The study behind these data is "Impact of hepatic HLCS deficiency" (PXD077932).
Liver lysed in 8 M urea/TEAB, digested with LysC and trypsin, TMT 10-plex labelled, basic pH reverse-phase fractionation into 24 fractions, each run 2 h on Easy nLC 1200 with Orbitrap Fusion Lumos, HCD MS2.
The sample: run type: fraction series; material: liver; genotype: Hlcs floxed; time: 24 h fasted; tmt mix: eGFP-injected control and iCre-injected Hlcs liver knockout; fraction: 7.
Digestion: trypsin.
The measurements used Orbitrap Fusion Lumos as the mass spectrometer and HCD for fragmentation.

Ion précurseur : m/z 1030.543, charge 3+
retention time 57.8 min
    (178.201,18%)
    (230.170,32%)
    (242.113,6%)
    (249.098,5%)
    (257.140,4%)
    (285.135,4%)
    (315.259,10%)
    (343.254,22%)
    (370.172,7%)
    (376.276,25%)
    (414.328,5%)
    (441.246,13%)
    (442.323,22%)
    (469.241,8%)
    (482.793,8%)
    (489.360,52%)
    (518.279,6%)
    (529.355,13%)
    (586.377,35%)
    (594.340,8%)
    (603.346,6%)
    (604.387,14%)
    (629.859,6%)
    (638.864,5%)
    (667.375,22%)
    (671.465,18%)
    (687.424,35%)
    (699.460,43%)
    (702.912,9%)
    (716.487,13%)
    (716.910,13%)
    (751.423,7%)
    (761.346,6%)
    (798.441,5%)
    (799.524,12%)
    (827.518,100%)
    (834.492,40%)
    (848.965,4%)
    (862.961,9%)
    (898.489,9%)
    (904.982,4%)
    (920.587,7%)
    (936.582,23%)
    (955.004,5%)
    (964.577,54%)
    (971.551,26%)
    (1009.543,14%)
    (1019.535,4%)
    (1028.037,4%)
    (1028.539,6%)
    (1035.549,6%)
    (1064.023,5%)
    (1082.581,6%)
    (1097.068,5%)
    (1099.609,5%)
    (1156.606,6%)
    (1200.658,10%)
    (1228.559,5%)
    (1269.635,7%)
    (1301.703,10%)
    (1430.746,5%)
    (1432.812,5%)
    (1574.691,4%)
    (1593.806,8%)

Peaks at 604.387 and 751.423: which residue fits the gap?
For a gap of 147.036, the match is methionine (M) with oxidation, with residue mass 147.035.

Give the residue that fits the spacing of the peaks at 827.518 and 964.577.
The spacing comes out at 137.059. That corresponds to histidine (H), residue mass 137.059.

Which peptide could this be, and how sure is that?
[+229.1629]-LVSGIQHPGSAGVYETTQHFM[+15.9949]DIK[+229.1629] (0.99)

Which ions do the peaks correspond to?
m/z 376.276: y1 +K[+229.1629]
m/z 489.360: y2 +I
m/z 604.387: y3 +D
m/z 751.423: y4 +M[+15.9949]
m/z 898.489: y5 +F
m/z 1035.549: y6 +H
m/z 518.279: y6 2+
m/z 343.254: b1 +[+229.1629]-L
m/z 442.323: b2 +V
m/z 529.355: b3 +S
m/z 586.377: b4 +G
m/z 699.460: b5 +I
m/z 827.518: b6 +Q
m/z 964.577: b7 +H
m/z 482.793: b7 2+
m/z 603.346: b10 2+ +PGS
m/z 638.864: b11 2+ +A
m/z 667.375: b12 2+ +G
m/z 1432.812: b13 +V
m/z 716.910: b13 2+
m/z 798.441: b14 2+ +Y
m/z 862.961: b15 2+ +E
m/z 1028.037: b18 2+ +TTQ
m/z 687.424: y4-CH4SO
m/z 834.492: y5-CH4SO
m/z 971.551: y6-CH4SO
m/z 1099.609: y7-CH4SO
m/z 1200.658: y8-CH4SO
m/z 1301.703: y9-CH4SO
m/z 1430.746: y10-CH4SO
m/z 1593.806: y11-CH4SO
m/z 594.340: b10-H2O 2+
m/z 629.859: b11-H2O 2+
m/z 955.004: b17-H2O 2+
m/z 1019.535: b18-NH3 2+
m/z 315.259: a1
m/z 414.328: a2
m/z 671.465: a5
m/z 799.524: a6
m/z 936.582: a7
m/z 242.113: int. PGS
m/z 257.140: int. HF-CO
m/z 285.135: int. HF
m/z 370.172: int. PGSAG
m/z 469.241: int. PGSAGV
m/z 230.170: cleaved tag
m/z 1028.539: b18 2+ isotope

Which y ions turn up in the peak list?
y1, y2, y3, y4, y5 and y6.

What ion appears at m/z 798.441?
The peak at m/z 798.441 is assigned to b14 2+, which represents the first 14 residues (LVSGIQHPGSAGVY), charge 2+.

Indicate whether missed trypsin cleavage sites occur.
No, none.

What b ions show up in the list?
b1, b2, b3, b4, b5, b6, b7, b10, b11, b12, b13, b14, b15 and b18.